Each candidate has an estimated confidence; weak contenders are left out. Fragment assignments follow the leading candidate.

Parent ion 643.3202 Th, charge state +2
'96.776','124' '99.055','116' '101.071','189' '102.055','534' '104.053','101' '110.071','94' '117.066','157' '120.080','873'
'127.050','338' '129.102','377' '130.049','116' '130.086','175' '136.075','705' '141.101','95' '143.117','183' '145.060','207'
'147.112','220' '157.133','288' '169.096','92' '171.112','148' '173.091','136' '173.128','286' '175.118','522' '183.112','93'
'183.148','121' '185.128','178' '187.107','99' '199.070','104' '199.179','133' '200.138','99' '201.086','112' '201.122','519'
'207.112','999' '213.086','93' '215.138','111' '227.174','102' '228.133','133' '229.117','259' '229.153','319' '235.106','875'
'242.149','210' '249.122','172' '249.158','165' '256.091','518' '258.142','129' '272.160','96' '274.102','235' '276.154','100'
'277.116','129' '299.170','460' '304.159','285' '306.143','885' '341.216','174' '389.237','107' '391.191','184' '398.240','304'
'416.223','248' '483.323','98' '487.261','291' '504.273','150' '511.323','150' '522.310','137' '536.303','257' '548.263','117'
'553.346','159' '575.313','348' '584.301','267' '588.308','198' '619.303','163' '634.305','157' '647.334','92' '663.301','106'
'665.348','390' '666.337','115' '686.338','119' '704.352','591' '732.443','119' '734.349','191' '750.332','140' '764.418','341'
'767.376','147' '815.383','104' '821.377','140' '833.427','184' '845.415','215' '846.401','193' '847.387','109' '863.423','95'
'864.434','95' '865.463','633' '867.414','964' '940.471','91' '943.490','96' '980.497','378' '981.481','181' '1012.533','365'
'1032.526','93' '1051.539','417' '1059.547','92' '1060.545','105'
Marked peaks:
- imm E, 102.055
- a2, 117.066
- imm F, 120.080
- b2-H2O, 127.050
- y1-H2O, 129.102
- y1-NH3, 130.086
- b2, 145.060
- y1, 147.112
- b3-H2O, 256.091
- y2-H2O, 258.142
- b3, 274.102
- y2, 276.154
- y3, 389.237
- y4, 536.303
- precursor-H2O^2, 634.305
- y5-H2O, 647.334
- y5, 665.348
- b7, 750.332
- y6, 764.418
- y7, 865.463
- y8, 1012.533
Peptide: GSEFTVEFLQ(deam)K
Certainty: very strong
Alternative assignments: none
Theoretical neutral mass: 1284.6238 Da; Error: +1.6 ppm; Cleavages seen: 9 of 10; Observed mass: 1284.626 Da; Order not shown by the fragments: G1-S2

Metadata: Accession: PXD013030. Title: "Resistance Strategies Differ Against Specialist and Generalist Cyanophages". Proteins were digested with trypsin. Spectra were recorded on Q Exactive using HCD fragmentation.